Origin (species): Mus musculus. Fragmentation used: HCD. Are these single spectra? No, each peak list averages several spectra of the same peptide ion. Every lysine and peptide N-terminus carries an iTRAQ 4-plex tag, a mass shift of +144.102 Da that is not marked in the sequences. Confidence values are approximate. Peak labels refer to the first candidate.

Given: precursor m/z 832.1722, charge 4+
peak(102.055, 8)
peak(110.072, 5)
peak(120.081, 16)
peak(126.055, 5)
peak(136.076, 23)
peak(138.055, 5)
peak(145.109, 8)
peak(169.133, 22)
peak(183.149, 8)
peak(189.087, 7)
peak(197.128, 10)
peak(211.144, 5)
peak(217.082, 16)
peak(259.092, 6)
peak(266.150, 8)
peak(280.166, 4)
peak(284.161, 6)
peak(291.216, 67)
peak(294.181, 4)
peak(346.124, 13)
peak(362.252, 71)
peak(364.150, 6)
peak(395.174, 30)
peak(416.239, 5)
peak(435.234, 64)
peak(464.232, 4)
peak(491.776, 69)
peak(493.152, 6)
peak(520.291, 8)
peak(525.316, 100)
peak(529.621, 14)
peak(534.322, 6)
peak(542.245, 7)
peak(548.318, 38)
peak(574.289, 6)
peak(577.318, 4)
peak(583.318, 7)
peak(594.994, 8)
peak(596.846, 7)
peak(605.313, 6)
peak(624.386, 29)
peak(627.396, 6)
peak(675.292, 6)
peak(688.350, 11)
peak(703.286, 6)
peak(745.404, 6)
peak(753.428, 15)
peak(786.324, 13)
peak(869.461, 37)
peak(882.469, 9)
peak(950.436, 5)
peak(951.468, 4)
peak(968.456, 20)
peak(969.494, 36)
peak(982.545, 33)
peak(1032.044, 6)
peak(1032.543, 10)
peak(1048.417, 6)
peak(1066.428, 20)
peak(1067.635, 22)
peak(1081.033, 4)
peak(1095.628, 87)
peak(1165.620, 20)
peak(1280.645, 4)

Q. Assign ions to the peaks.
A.
291.216 → y1 +K
362.252 → y2 +A
525.316 → y3 +Y
624.386 → y4 +V
753.428 → y5 +E
882.469 → y6 +E
969.494 → y7 +S
1165.620 → y9 +PV
583.318 → y9^2+
1280.645 → y10 +D
416.239 → b2 +DR
869.461 → b7
435.234 → b7^2+
982.545 → b8 +L
491.776 → b8^2+
1095.628 → b9 +L
548.318 → b9^2+
596.846 → b10^2+ +P
1081.033 → b18^2+
745.404 → b13-98^2+
1032.044 → b18-98^2+
1067.635 → a9
169.133 → internal PV-28
183.149 → internal LP-28
189.087 → internal SE-28
197.128 → internal PV
211.144 → internal LP
217.082 → internal SE
259.092 → internal EE
266.150 → internal PVS-18
284.161 → internal PVS
346.124 → internal SEE
364.150 → internal TFD
493.152 → internal PPMS(ph)
542.245 → internal PVSEE
574.289 → internal PLTFD
703.286 → internal PPMS(ph)PL
102.055 → imm E
120.081 → imm F
136.076 → imm Y
145.109 → whole tag
1032.543 → b18-98^2+ isotope

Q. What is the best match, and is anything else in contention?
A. DRPAAVDLLPPMS(ph)PLTFDPVSEEVYAK
ID confidence: 98%
Other candidates: none found

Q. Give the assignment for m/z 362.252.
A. mz=362.252; ion=y2; description=the last 2 residues (AK), charge 1+